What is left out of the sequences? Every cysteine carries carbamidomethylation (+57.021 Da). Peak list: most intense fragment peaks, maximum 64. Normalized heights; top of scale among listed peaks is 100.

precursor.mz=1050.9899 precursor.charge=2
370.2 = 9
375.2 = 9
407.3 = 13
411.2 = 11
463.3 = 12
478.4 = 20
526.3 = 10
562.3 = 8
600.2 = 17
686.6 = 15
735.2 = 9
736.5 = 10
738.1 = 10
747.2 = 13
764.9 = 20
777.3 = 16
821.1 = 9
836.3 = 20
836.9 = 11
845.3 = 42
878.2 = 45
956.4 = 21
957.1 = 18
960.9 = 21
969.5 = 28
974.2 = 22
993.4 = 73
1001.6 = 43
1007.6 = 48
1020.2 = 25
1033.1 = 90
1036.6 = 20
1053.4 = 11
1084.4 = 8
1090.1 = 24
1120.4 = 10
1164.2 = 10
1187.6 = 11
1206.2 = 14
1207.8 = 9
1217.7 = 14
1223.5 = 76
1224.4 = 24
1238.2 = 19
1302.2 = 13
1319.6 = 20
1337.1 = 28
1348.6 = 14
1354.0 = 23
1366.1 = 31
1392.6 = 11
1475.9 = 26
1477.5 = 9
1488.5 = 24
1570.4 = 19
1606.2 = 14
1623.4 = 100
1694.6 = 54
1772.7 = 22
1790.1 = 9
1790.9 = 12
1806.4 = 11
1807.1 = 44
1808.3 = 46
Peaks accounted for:
- y3 +IM[+15.9949]K, 407.3
- y4 +A, 478.4
- y6 +QE, 735.2
- y8 +EE, 993.4
- y10 +TE, 1223.5
- y13 +SFL, 1570.4
- y16++ +IDL, 956.4
- b7, 878.2
- b13, 1623.4
- b14 +A, 1694.6
- y11-NH3, 1319.6
- b5-H2O, 600.2
- b6-H2O, 747.2
- b11-H2O, 1348.6
- b12-NH3, 1477.5
- b15-NH3, 1790.9
- y10 isotope, 1224.4
Peptide call: [+42.0106]-M[+15.9949]IDLSFLTEEEQEAIM[+15.9949]K, very strong
Calculated monoisotopic mass: 2099.9643 Da | Bond coverage: 7 of 16 | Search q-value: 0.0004 | Organism: Homo sapiens | Precursor neutral mass: 2099.965 Da | Residues whose order the peaks leave open: I2-L4, S5-L7, T8-E9, Q12-E13, I15-K17

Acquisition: The sample was prepared from Homo sapiens. The sample: strain: MCF-7; material: cells; extract: immunoprecipitate, in-gel trypsin digest. Cleavage enzyme: trypsin. MS2 resolution: low (0.5 m/z tolerance).